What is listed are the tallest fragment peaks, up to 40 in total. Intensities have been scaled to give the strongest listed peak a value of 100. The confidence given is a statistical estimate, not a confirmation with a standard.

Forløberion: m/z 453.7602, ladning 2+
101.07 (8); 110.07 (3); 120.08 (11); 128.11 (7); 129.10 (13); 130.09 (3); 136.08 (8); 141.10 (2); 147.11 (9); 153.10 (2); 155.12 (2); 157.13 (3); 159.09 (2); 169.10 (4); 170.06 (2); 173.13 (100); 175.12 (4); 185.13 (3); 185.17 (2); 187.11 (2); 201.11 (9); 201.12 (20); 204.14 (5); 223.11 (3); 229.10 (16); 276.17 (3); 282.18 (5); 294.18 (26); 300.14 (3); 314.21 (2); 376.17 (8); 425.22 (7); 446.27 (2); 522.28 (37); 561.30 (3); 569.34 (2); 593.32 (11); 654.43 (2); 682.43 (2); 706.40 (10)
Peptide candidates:
  TVLAPMFK [0.99]
PTMs: none
Elemental formula: C43H71N9O10S
Monoisotopic mass: 905.5045 Da
Backbone bonds with an ion: 6 of 7
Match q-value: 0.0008
Neutral mass: 905.506 Da
Order not fixed by the main ion series: T1-V2
Marked peaks: 120.08 = F immonium; 129.10 = y1-H2O+; 130.09 = y1-NH3+; 141.10 = int. AP-CO; 147.11 = y1+; 157.13 = int. LA-CO; 169.10 = int. AP; 173.13 = a2+; 185.13 = int. LA; 201.12 = b2+; 229.10 = int. PM; 276.17 = y2-H2O+; 282.18 = int. LAP; 294.18 = y2+; 300.14 = int. APM; 314.21 = b3+; 376.17 = int. PMF; 425.22 = y3+; 522.28 = y4+; 593.32 = y5+; 706.40 = y6+

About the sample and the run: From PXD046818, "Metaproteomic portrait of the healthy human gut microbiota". Conditions of this sample: organism: human gut metagenome; material: feces; clinical group: healthy. Proteins were cut into peptides with trypsin. Instrument used: orbitrap. Fragmentation used: HCD.